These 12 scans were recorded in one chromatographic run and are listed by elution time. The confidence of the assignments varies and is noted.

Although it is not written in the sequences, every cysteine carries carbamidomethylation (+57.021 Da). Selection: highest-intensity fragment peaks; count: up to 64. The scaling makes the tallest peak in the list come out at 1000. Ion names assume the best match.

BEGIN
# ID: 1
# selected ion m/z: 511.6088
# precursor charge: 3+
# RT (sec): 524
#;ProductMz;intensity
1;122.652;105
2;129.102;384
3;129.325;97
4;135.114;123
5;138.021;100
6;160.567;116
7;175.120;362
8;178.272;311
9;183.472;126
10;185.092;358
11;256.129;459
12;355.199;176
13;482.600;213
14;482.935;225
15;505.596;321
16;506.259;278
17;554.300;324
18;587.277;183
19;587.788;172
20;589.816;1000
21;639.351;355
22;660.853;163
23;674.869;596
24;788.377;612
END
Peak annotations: y1 = 175.120, b2 = 185.092, b3 = 256.129, b4 = 355.199, y15(3+) = 482.600, y15(3+) M+1 = 482.935, y11(2+) = 554.300, y12(2+) = 589.816, y13(2+) = 639.351, y14(2+) = 674.869
Possible peptides:
1. SPAVASGHRPGAGGRR: fairly high

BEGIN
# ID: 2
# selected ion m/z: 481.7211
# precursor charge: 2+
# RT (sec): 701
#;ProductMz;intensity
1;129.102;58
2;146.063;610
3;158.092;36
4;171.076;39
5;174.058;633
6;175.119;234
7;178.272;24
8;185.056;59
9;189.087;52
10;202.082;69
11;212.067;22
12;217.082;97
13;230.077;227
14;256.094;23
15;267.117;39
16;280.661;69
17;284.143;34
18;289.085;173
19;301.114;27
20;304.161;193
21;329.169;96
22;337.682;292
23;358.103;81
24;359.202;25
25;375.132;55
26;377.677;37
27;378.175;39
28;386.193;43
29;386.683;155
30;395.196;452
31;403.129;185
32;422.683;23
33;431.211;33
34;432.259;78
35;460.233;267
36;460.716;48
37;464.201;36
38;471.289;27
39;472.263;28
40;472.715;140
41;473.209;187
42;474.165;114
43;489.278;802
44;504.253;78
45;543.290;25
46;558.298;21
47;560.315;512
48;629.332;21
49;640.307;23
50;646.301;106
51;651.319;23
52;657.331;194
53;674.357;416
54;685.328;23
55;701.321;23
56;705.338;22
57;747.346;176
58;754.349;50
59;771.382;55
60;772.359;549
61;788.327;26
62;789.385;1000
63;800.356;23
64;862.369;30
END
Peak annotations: a1 = 146.063, y1-NH3 = 158.092, b1 = 174.058, y1 = 175.119, int(DN-CO) = 202.082, int(DN) = 230.077, y5(2+) = 280.661, b2 = 289.085, int(DNA) = 301.114, y2 = 304.161, y6-NH3(2+) = 329.169, y6(2+) = 337.682, a3 = 375.132, y7-H2O(2+) = 386.193, y7-NH3(2+) = 386.683, y7(2+) = 395.196, b3 = 403.129, y3 = 432.259, p-H2O(2+) = 472.715, p-NH3(2+) = 473.209, b4 = 474.165, y4 = 489.278, y5-NH3 = 543.290, y5 = 560.315, y6-NH3 = 657.331, y6 = 674.357, y7-NH3 = 772.359, b7 = 788.327, y7 = 789.385
Possible peptides:
1. [+42.0106]-MDNAGKER: high
Probably mixed in: TDTGEPMGR (2+), giving b2 = 217.082, y4 = 460.233, y6 = 646.301, y7 = 747.346, y8 = 862.369

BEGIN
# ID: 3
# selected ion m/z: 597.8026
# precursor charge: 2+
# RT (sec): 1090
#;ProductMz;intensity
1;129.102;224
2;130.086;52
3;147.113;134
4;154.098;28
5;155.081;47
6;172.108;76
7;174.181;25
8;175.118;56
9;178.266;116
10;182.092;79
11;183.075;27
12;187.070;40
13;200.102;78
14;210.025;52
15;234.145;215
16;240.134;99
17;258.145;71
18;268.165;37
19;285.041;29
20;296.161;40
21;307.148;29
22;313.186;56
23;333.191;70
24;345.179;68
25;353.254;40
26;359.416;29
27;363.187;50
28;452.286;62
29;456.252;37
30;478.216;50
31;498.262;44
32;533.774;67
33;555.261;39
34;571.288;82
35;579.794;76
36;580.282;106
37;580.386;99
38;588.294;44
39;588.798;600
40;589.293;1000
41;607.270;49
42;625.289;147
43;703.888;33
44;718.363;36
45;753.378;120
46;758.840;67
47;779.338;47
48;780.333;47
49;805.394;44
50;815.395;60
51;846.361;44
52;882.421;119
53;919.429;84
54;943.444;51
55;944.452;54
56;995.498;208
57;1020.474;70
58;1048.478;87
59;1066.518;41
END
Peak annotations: y1-H2O = 129.102, y1-NH3 = 130.086, y1 = 147.113, a2 = 172.108, b2-H2O = 182.092, b2-NH3 = 183.075, b2 = 200.102, y2 = 234.145, int(EK-H2O) = 240.134, int(EK) = 258.145, b3-NH3 = 296.161, b3 = 313.186, y3-H2O = 345.179, y3 = 363.187, y4 = 478.216, y8(2+) = 498.262, y9(2+) = 533.774, p-H2O(2+) = 588.798, p-NH3(2+) = 589.293, y5-H2O = 607.270, y5 = 625.289, y6 = 753.378, b7-NH3 = 815.395, y7 = 882.421, b8-H2O = 943.444, b8-NH3 = 944.452, y8 = 995.498, b9 = 1048.478
Possible peptides:
1. QALEKFDESK: high

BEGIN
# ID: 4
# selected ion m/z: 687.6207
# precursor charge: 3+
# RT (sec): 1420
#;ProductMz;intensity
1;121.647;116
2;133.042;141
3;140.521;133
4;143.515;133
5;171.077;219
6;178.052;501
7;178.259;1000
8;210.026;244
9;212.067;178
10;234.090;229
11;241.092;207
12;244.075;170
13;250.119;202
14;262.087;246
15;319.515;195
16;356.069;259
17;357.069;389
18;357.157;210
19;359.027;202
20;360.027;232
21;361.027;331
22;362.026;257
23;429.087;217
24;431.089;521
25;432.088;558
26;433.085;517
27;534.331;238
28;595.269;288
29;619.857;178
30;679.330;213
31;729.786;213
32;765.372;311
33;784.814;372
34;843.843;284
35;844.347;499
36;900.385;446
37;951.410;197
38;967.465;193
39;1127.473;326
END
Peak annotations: a1 = 133.042, a2 = 234.090, b2-H2O = 244.075, b2 = 262.087, b3-H2O = 357.157, y4 = 595.269, y6 = 765.372, y13-NH3(2+) = 784.814, y14(2+) = 843.843, y14(2+) M+1 = 844.347, y15(2+) = 900.385, y9 = 1127.473
Possible peptides:
1. CTLTQDSQCSDGLCCKK: fairly high

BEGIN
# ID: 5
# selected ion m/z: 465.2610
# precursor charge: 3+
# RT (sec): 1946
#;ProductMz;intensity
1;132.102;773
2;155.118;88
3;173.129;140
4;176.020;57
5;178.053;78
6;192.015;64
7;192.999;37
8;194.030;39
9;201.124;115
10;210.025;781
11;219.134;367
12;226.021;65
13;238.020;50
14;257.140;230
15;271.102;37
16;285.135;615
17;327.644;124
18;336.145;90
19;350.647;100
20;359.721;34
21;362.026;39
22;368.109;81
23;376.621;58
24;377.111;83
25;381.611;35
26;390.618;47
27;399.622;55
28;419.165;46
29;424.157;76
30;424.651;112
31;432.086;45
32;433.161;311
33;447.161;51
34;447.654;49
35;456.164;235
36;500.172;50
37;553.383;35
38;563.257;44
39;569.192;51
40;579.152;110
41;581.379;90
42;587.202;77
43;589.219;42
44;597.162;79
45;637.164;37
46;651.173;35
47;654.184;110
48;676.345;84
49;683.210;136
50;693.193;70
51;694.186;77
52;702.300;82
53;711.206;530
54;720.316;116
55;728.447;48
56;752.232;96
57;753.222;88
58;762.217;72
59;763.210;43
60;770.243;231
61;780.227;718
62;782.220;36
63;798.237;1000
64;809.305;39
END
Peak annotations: b6(2+) = 359.721, a5 = 553.383, y4 = 563.257, b5 = 581.379, y5 = 676.345
Possible peptides:
1. RLTPLHLEMQR: fairly high

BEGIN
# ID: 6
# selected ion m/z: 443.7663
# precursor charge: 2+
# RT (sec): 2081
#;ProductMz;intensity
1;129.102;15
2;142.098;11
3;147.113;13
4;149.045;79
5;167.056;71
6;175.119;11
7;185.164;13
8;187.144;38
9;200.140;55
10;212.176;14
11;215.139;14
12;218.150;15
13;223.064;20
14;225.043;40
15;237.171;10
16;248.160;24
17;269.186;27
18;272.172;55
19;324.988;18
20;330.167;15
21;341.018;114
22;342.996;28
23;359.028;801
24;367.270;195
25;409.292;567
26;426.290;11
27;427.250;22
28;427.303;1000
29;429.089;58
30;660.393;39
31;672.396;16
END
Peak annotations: y1-H2O = 129.102, y1 = 147.113, a2 = 187.144, b2 = 215.139, y2 = 248.160, y4-NH3 = 427.250, y6 = 672.396
Possible peptides:
1. LTIDPVTK: fairly high

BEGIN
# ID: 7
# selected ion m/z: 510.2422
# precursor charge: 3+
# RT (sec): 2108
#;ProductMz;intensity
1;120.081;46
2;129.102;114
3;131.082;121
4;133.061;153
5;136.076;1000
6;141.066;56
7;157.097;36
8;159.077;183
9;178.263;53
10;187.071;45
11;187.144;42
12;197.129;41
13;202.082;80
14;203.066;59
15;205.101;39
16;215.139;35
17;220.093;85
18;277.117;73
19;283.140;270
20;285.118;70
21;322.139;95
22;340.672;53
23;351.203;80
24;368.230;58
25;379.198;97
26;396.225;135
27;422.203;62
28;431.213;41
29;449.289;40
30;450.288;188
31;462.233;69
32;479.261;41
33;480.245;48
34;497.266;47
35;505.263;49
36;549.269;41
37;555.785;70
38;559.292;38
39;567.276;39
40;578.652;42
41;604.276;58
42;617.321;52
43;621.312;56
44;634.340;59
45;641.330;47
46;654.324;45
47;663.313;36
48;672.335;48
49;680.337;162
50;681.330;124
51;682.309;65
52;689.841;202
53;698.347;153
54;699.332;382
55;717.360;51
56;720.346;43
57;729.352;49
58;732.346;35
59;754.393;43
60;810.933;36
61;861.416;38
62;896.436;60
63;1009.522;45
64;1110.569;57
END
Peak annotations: imm. F = 120.081, y1-H2O = 129.102, a2 = 159.077, b2 = 187.071, y8(2+) = 505.263, y9(2+) = 555.785, y10(2+) = 621.312, y11-NH3(2+) = 663.313, y12-H2O(2+) = 720.346, y12(2+) = 729.352, y7 = 896.436, y8 = 1009.522, y9 = 1110.569
Possible peptides:
1. ADTMTLEEKSEFK: fairly high

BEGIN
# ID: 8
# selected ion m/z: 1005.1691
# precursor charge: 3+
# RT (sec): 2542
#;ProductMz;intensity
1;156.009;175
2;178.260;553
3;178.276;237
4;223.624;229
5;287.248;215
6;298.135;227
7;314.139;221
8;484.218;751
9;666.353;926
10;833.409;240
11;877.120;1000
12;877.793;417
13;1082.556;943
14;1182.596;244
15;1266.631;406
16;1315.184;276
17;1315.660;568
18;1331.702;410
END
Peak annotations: b3 = 298.135, y11(2+) = 666.353, y21(2+) = 1082.556, y23(2+) = 1182.596, y25(2+) = 1266.631, y26(2+) = 1315.184, y11 = 1331.702
Possible peptides:
1. APESPPAAEPAPAVGPAGDPCPPRQPQPVR: low

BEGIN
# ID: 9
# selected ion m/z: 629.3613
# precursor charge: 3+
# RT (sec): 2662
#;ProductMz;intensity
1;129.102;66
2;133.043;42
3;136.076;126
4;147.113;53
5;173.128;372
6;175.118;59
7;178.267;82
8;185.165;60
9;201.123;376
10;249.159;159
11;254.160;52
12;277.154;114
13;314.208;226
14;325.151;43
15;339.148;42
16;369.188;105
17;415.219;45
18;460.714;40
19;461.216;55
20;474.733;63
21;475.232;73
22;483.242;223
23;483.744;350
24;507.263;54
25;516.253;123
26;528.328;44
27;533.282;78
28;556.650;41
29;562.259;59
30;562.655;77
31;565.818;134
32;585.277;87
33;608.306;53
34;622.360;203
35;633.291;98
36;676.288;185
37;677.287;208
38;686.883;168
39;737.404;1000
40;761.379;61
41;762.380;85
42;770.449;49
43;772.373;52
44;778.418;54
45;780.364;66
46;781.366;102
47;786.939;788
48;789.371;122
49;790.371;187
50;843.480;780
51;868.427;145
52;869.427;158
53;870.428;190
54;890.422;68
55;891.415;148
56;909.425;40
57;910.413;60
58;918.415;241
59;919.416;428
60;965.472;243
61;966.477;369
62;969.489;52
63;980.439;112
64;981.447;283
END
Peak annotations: a2 = 173.128, y1 = 175.118, b2 = 201.123, b3 = 314.208, y15(3+) = 562.655, y10(2+) = 565.818, y11(2+) = 622.360, y12(2+) = 686.883, y13(2+) = 737.404, y14(2+) = 786.939, y15(2+) = 843.480
Possible peptides:
1. SLLVTELGSSRKPETLR: fairly high

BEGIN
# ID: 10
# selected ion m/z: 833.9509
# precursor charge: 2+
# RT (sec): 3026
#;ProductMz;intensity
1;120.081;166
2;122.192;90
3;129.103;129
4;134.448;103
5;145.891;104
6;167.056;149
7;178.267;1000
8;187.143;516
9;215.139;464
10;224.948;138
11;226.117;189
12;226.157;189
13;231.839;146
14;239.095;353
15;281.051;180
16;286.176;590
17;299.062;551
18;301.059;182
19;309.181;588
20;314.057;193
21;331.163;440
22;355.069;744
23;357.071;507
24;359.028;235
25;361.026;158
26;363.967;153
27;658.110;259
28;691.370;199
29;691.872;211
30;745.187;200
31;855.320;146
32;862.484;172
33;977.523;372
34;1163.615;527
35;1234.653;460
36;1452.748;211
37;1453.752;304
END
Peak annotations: imm. F = 120.081, y1-H2O = 129.103, a2 = 187.143, b2 = 215.139, b3 = 286.176, y13(2+) = 691.370, y13(2+) M+1 = 691.872, y8 = 862.484, y9 = 977.523, y11 = 1163.615, y12 = 1234.653, y14 = 1452.748, y14 M+1 = 1453.752
Possible peptides:
1. TLAFASVDLTNKTTGK: fairly high

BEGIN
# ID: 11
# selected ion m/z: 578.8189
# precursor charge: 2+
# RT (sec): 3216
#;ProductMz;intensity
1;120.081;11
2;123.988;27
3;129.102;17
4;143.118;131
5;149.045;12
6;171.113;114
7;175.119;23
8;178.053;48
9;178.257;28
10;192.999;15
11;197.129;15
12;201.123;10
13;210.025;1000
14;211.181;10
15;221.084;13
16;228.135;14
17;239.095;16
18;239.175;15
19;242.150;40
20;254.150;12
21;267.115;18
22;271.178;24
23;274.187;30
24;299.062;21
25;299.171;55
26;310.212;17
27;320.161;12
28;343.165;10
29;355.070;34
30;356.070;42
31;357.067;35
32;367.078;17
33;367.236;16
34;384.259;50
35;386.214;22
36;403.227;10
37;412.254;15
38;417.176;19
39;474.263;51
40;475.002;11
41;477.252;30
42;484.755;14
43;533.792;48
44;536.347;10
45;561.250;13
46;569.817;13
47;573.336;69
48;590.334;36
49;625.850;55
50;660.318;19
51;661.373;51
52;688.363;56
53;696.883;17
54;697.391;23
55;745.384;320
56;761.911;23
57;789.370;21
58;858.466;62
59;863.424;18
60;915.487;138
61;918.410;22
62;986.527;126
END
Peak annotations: a2 = 143.118, b2 = 171.113, y1 = 175.119, int(GLG) = 228.135, b3 = 242.150, a4 = 271.178, y2 = 274.187, b4 = 299.171, a5 = 384.259, y3 = 403.227, b5 = 412.254, y4 = 474.263, y10-H2O(2+) = 484.755, p-H2O(2+) = 569.817, y5 = 573.336, y6 = 688.363, y7 = 745.384, y8 = 858.466, y9 = 915.487, y10 = 986.527
Possible peptides:
1. GIAGLGDVAEVR: high

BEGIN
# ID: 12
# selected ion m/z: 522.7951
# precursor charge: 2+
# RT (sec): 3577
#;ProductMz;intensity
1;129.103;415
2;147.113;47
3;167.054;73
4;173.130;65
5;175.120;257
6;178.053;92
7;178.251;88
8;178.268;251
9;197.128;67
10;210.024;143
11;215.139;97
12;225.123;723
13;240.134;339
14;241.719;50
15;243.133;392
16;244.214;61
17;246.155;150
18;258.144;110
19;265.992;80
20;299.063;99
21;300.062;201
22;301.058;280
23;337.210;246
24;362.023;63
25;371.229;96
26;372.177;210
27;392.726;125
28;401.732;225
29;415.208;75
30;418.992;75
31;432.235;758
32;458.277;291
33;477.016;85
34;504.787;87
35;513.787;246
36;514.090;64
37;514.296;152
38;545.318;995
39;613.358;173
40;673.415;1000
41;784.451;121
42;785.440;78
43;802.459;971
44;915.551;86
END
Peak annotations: y1 = 175.120, a2 = 215.139, b2-H2O = 225.123, int(EK-H2O) = 240.134, b2 = 243.133, y2 = 246.155, int(EK) = 258.144, y5(2+) = 337.210, int(IEK) = 371.229, b3 = 372.177, y6-H2O(2+) = 392.726, y6(2+) = 401.732, y3-NH3 = 415.208, y3 = 432.235, y7(2+) = 458.277, p-H2O(2+) = 513.787, y4 = 545.318, b5 = 613.358, y5 = 673.415, y6-H2O = 784.451, y6-NH3 = 785.440, y6 = 802.459, y7 = 915.551
Possible peptides:
1. [+42.0106]-SIEKIWAR: high

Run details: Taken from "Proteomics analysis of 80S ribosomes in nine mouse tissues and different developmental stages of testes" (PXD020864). The sample was sourced from Mus musculus. Sample details: material: brain; time: adult; extract: 80S ribosome (monosome) proteins. enzyme=trypsin. How were the spectra acquired? On Orbitrap Fusion Lumos, using HCD.